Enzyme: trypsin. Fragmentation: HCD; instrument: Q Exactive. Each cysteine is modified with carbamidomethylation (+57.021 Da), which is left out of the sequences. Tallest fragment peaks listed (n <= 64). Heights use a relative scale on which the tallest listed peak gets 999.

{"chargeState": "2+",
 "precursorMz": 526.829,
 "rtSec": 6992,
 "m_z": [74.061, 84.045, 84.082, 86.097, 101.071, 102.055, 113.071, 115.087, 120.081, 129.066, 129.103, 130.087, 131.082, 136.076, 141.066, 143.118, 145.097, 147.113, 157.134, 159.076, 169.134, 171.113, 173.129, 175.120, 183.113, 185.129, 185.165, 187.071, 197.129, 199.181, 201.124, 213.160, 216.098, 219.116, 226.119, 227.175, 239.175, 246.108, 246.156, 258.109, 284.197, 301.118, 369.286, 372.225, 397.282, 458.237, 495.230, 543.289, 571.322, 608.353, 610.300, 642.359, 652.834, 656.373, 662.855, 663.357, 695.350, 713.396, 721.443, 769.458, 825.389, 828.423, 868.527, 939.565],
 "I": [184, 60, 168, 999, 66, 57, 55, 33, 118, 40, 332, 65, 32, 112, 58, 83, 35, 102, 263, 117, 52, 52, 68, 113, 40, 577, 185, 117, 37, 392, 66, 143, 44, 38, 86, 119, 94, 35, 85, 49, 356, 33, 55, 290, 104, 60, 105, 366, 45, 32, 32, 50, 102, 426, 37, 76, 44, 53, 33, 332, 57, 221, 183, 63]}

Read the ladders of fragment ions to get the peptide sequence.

Precursor neutral mass is 1051.643 Da (m/z 526.829, charge state 2+).

Series: y; read from: C-terminus; start: water plus a proton (19.018):
y1 147.113: +128.095 = K
y3 372.225: +225.112 = maybe P + Q; order not shown
y5 543.289: +171.064 = maybe G + N; order not shown
y6 656.373: +113.084 = L/I
y7 769.458: +113.085 = L/I
y8 868.527: +99.069 = V
y9 939.565: +71.038 = A
Spacing between the final y ion and MH+: 113.09 = L/I

Stepping through the b ions from the N-terminus, beginning from a proton (1.007):
b2 185.129: +184.122 = maybe A + L/I; order not shown
b3 284.197: +99.068 = V
b4 397.282: +113.085 = L/I

So far the sequence reads LAVLL[gap 171.064][gap 225.112]K, with masses in place of the unread parts. L = Leu or Ile.

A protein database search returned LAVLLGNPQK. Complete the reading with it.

Gap 171.064 -> GN (171.064)
Gap 225.112 -> PQ (225.111)
The peptide's calculated mass is 1051.639 Da.

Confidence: very high, 99%
Ion assignments:
84.045	imm Q-NH3
84.082	imm K-NH3
86.097	imm L/I
101.071	imm Q
129.103	y1-H2O
130.087	y1-NH3
143.118	internal-AV-CO
147.113	y1
157.134	a2
171.113	internal-AV
185.129	b2
185.165	internal-VL-CO
213.160	internal-VL
226.119	internal-PQ
284.197	b3
369.286	a4
372.225	y3
397.282	b4
543.289	y5
656.373	y6
769.458	y7
868.527	y8
939.565	y9
Likely interfering peptide: LIDAALPDAR, charge 2, m/z 527.80; its peaks: y1 175.120, b2 227.175, y2 246.156, y4 458.237, y5 571.322, y6 642.359, y7 713.396, y8 828.423